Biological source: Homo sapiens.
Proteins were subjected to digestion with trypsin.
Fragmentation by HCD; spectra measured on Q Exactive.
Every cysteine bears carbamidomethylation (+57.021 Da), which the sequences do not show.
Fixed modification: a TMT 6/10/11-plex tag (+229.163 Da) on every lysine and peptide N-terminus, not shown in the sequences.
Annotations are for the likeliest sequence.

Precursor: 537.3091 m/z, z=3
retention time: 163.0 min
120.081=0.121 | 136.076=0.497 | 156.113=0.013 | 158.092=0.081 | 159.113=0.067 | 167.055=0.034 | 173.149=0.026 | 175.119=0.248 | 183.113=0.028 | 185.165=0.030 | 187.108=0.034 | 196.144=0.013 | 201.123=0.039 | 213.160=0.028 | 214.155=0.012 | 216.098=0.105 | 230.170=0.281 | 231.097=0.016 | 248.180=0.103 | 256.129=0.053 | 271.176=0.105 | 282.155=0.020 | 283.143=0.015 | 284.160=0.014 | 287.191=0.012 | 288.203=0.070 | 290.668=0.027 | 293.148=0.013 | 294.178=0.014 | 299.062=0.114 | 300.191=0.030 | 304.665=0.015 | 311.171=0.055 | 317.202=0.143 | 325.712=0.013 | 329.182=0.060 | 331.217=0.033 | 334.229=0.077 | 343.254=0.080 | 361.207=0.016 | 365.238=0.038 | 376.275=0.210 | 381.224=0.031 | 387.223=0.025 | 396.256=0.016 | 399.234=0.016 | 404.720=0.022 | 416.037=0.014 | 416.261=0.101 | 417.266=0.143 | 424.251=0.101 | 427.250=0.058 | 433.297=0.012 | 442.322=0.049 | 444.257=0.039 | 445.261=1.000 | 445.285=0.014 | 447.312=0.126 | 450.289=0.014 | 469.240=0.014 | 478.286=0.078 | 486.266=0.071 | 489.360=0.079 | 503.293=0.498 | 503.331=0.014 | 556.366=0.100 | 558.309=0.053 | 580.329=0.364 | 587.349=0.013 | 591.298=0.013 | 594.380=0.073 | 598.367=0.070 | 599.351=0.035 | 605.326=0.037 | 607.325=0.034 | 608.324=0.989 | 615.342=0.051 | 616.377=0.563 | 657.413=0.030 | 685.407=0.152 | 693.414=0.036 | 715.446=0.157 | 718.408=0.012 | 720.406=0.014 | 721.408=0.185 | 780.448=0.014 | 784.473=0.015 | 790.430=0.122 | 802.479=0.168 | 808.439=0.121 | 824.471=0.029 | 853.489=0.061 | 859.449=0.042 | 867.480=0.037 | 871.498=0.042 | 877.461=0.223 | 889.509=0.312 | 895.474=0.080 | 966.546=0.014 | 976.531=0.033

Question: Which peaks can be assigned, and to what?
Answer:
175.119	y1 +R
288.203	y2 +I
416.261	y3 +Q
503.293	y4 +S
616.377	y5 +L
715.446	y6 +V
802.479	y7 +S
889.509	y8 +S
317.202	b1 +S
445.261	b2 +Q
608.324	b3 +Y
721.408	b4 +L
808.439	b5 +S
895.474	b6 +S
158.092	y1-NH3
271.176	y2-NH3
399.234	y3-NH3
486.266	y4-NH3
598.367	y5-H2O
599.351	y5-NH3
784.473	y7-H2O
871.498	y8-H2O
427.250	b2-H2O
591.298	b3-NH3
790.430	b5-H2O
877.461	b6-H2O
976.531	b7-H2O
417.266	a2
580.329	a3
693.414	a4
780.448	a5
867.480	a6
159.113	int SV-CO
183.113	int LS-H2O
185.165	int VL-CO
187.108	int SV
201.123	int LS
213.160	int VL
216.098	int SQ
300.191	int SVL
311.171	int LSQ-H2O
329.182	int LSQ
387.223	int LSSV
136.076	imm. Y
230.170	intact tag

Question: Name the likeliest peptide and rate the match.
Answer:
1) SQYLSSVLSQIR (secure, 99%)

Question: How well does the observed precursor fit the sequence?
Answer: The m/z calculates to 537.3085, so the error is +1.0 ppm.

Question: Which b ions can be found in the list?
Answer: b1, b2, b3, b4, b5 and b6.